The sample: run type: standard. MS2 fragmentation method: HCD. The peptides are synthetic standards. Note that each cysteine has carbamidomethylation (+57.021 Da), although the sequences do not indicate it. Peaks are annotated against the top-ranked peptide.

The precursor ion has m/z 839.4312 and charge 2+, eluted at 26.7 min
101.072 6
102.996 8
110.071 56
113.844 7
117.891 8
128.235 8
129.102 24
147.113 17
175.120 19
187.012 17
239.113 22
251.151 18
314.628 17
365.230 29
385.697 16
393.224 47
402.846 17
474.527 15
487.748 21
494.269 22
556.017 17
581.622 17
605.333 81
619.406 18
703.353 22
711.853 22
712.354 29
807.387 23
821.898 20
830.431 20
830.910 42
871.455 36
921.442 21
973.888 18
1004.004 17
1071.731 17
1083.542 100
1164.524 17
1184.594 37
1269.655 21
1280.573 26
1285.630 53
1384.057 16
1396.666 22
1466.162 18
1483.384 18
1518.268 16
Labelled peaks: {"y_1+": 175.12, "y_8+": 871.46, "y_10+": 1083.54, "y_11+": 1184.59, "y_12+": 1285.63, "y_13++": 711.85, "b_4+": 393.22, "b_5+": 494.27, "b_8+": 807.39, "a_4+": 365.23, "parent-H2O++": 830.43, "parent-NH3++": 830.91, "internal-HT": 239.11, "internal-LH": 251.15, "imm Q": 101.07, "imm H": 110.07, "y_13++ M+1": 712.35}
Shortlist:
1) AALHTTPDSPAAQLER: 90%
Precursor mass error: -0.2 ppm
Matched intensity: 50%